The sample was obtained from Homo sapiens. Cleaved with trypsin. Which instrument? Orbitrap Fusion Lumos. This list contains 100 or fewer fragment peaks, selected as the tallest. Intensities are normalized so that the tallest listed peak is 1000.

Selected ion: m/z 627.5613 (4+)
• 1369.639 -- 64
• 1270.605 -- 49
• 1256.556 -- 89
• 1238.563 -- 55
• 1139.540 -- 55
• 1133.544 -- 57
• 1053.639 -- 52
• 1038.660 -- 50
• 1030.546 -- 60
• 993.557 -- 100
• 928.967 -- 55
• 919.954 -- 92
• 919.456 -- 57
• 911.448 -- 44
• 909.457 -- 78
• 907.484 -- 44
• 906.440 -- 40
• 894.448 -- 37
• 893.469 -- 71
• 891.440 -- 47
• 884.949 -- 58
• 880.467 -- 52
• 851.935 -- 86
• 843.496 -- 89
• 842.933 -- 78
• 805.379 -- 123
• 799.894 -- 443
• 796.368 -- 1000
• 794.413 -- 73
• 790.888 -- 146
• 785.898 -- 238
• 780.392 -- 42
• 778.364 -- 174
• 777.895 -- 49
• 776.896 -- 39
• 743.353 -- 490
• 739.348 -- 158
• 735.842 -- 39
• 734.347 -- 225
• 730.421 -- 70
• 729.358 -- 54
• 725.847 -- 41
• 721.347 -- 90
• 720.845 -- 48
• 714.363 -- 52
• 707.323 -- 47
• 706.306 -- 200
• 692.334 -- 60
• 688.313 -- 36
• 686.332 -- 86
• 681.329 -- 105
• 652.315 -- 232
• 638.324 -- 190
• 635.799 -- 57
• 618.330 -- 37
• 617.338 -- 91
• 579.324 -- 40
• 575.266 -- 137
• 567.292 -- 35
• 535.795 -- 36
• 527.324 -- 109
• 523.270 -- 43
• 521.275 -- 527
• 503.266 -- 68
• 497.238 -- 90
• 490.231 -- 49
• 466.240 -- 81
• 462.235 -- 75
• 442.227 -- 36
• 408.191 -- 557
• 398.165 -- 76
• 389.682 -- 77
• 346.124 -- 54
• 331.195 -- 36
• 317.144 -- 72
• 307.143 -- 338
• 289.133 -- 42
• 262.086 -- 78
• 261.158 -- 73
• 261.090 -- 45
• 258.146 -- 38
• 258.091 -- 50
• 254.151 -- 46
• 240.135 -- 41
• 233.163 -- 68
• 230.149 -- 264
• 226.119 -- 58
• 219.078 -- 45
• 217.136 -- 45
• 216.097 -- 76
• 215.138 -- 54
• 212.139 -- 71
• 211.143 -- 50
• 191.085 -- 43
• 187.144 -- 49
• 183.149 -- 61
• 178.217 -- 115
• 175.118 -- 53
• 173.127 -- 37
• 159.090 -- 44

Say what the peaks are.
307.143  y_2 +C[+57.0215]K
408.191  y_3 +T
521.275  y_4 +L
652.315  y_5 +M
739.348  y_6 +S
796.368  y_7 +G
909.457  y_8 +L
851.935  y_15(2+)
1139.540  y_20(2+)
230.149  b_2 +TK
331.195  b_3 +T
575.266  b_5 +ED
706.306  b_6 +M
805.379  b_7 +V
1133.544  b_10 +SQL
1270.605  b_11 +H
686.332  b_12(2+) +T
743.353  b_13(2+) +N
799.894  b_14(2+) +L
884.949  b_16(2+) +LG
289.133  y_2-18
503.266  y_4-18
778.364  y_7-18
389.682  y_7-18(2+)
891.440  y_8-18
842.933  y_15-18(2+)
212.139  b_2-18
442.227  b_4-18
734.347  b_13-18(2+)
790.888  b_14-18(2+)
919.456  b_17-18(2+)
919.954  b_17-17(2+)
187.144  internal LT-28
191.085  internal SM-28
215.138  internal LT
216.097  internal SQ
219.078  internal SM
240.135  internal LGS-18
258.146  internal LGS
262.086  internal TC[+57.0215]
346.124  internal TED
466.240  internal SQLH

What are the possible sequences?
TKTEDMVSQLHTNLLGSMLTC[+57.0215]K (0.99)

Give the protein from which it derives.
3-oxoacyl-[acyl-carrier-protein] reductase (CBR4, Q8N4T8), residues 95 to 116.

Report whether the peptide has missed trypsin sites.
Missed sites: 1, after K2.